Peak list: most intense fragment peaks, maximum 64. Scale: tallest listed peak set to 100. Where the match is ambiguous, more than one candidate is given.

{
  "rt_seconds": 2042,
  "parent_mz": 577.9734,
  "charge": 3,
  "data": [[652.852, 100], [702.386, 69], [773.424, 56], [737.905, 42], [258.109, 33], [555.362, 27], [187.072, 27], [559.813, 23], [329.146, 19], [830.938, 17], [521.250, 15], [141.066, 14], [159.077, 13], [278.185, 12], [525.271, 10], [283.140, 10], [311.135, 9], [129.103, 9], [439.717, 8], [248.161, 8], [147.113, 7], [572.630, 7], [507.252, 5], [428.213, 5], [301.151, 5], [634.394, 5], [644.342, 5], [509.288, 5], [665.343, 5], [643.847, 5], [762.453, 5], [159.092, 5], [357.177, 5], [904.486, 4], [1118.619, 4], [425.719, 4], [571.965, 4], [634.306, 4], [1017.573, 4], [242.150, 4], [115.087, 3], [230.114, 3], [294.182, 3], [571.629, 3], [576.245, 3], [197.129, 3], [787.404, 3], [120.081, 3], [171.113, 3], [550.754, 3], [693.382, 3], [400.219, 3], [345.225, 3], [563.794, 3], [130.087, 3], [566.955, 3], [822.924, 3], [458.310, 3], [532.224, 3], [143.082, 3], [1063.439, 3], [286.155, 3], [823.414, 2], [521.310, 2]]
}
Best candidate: ADAAVWTLSDRQGITK
Chance of being right: 99%
Mods: none; Theoretical neutral mass: 1730.8951 Da; Precursor error: +1.9 ppm; Share of listed intensity explained: 74%; Cleavages seen: 10 of 15; Measured neutral mass: 1730.898 Da; Residues whose order the peaks leave open: S9-I14
Matched peaks: 147.11: y1; 248.16: y2; 904.49: y8; 1017.57: y9; 509.29: y9^2; 1118.62: y10; 559.81: y10^2; 652.85: y11^2; 702.39: y12^2; 737.91: y13^2; 773.42: y14^2; 830.94: y15^2; 187.07: b2; 258.11: b3; 329.15: b4; 428.21: b5; 129.10: y1-18; 130.09: y1-17; 643.85: y11-18^2; 644.34: y11-17^2; 693.38: y12-18^2; 311.14: b4-18; 159.08: a2; 230.11: a3; 301.15: a4; 400.22: a5; 571.97: p-18^3; 115.09: int(AA-28); 143.08: int(AA); 171.11: int(AV); 242.15: int(AAV); 286.16: int(VW); 357.18: int(DAAV); 159.09: Imm-W

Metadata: Fragmentation was done with HCD. Source: synthetic peptides.